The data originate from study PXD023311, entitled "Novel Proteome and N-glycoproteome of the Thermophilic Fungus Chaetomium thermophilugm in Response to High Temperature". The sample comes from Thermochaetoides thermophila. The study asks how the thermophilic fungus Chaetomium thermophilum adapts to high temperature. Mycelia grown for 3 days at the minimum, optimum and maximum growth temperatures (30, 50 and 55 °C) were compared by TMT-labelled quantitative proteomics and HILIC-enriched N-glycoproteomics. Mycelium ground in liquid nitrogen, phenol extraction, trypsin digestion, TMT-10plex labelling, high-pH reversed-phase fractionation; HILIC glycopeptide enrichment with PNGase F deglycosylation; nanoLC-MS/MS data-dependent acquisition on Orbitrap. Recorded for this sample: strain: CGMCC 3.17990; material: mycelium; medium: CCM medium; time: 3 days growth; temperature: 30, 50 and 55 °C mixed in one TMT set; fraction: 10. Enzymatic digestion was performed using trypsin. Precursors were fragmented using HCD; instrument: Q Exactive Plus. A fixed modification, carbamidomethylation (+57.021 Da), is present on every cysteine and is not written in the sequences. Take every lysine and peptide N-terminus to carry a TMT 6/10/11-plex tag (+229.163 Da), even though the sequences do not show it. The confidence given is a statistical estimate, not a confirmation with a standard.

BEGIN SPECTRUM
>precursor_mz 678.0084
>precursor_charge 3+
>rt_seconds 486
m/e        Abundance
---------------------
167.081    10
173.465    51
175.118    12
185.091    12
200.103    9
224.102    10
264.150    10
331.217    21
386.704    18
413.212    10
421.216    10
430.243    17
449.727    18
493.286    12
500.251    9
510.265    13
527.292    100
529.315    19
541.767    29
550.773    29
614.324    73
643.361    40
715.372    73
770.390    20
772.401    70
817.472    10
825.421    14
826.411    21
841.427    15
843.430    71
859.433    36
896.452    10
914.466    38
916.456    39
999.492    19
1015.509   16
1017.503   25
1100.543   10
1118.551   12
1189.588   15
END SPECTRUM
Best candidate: TPTNESGTTAQTSPPASR
Reliability: 0.99
Next best: none in contention
Mods: only the fixed ones
Calculated mass: 2031.0072 Da
Explained intensity: 79%
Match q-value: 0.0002
Protein: non-specific serine/threonine protein kinase (CTHT_0025530, G0S601)
Neutral mass: 2031.003 Da
Stretches of unproven order: P2-T3, P15-S17
Fragment ions:
- internal SP-18, 167.081
- y1, 175.118
- internal SP, 185.091
- internal AQ, 200.103
- y5(2+), 264.150
- b1, 331.217
- y4-17, 413.212
- y4, 430.243
- y5-17, 510.265
- y5, 527.292
- b3, 529.315
- y6, 614.324
- b4, 643.361
- y7, 715.372
- b5, 772.401
- y8-18, 825.421
- y8-17, 826.411
- b6-18, 841.427
- y8, 843.430
- b6, 859.433
- y9-18, 896.452
- y9, 914.466
- b7, 916.456
- b8-18, 999.492
- y10, 1015.509
- b8, 1017.503
- b9-18, 1100.543
- b9, 1118.551
- b10, 1189.588